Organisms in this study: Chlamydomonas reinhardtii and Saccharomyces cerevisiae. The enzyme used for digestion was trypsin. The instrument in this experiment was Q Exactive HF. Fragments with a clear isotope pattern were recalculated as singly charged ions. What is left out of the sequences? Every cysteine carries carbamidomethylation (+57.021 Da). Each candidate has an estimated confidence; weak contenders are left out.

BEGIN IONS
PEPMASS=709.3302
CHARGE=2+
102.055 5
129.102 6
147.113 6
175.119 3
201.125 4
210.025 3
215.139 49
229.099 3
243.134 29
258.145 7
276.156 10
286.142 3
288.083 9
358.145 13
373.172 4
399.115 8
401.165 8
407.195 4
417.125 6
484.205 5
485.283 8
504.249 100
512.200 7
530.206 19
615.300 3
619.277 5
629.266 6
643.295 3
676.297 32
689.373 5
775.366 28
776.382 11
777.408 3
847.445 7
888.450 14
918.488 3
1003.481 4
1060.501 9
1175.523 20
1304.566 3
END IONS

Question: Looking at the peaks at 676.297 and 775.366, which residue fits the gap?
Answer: A residue mass of 99.068, that of valine (V), matches the observed gap of 99.069.

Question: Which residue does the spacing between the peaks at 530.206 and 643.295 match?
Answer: Taking the difference yields 113.089, in agreement with leucine or isoleucine (L/I), residue mass 113.084.

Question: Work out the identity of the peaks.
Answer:
mz,ion
102.055,imm(E)
129.102,y1-H2O
147.113,y1
215.139,a2
229.099,internal PM
243.134,b2
258.145,y2-H2O
276.156,y2
286.142,internal GDI
288.083,internal DGD
358.145,internal PME
401.165,internal DGDI
407.195,y3
417.125,internal EDGD
504.249,y4
512.200,b5-H2O
530.206,b5
615.300,a6
619.277,y5
643.295,b6
676.297,y6
775.366,y7
888.450,y8
1003.481,y9
1060.501,y10
1175.523,y11
1304.566,y12

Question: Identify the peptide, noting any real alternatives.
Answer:
#1 LEDGDIVGDPMEK | 0.99

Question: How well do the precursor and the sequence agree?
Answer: Theory gives m/z 709.3294; the error is then +1.1 ppm.

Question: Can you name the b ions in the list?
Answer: b2, b5 and b6.